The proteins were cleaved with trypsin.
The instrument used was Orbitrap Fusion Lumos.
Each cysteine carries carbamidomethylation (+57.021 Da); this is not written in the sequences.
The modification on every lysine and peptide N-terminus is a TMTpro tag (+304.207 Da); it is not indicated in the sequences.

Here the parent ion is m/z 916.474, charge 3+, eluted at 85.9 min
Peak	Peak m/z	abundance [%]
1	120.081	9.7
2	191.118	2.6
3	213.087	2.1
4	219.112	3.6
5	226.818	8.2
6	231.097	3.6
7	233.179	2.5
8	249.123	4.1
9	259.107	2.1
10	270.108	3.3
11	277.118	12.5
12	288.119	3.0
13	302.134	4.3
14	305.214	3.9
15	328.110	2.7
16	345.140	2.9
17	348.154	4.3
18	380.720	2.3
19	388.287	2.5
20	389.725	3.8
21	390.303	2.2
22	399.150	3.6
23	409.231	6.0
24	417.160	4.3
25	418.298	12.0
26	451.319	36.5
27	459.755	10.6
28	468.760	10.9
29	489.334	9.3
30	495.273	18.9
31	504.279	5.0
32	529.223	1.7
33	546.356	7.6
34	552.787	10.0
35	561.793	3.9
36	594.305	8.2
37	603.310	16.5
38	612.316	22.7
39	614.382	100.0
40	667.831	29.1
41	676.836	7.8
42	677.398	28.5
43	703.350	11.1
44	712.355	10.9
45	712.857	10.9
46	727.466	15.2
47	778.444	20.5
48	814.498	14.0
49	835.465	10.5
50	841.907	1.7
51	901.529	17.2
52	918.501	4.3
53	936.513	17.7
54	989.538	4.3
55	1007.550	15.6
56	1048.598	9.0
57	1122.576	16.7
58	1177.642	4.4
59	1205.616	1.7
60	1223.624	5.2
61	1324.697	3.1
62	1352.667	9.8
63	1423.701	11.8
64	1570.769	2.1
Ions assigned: 451.32 y1; 614.38 y2; 727.47 y3; 814.50 y4; 901.53 y5; 1048.60 y6; 1177.64 y7; 1324.70 y8; 418.30 b1; 489.33 b2; 546.36 b3; 677.40 b4; 778.44 b5; 835.47 b6; 936.51 b7; 1007.55 b8; 1122.58 b9; 1223.62 b10; 1352.67 b11; 1423.70 b12; 1570.77 b13; 918.50 b7-18; 989.54 b8-18; 1205.62 b10-18; 390.30 a1; 191.12 int. AF-28; 213.09 int. TE-18; 219.11 int. AF; 231.10 int. TE; 249.12 int. FE-28; 259.11 int. FE-18; 270.11 int. TAD-18; 277.12 int. FE; 288.12 int. TAD; 302.13 int. TEA; 345.14 int. GTAD; 348.15 int. EAF; 417.16 int. ADTE; 120.08 immonium F; 305.21 whole tag
Best match: LAGMTGTADTEAFEFSSIYK
ID confidence: 0.99
Chemical formula: C111[13C]14H193N23[15N]4O39S
Calculated monoisotopic mass: 2746.4021 Da
Cleavages seen: 19 of 19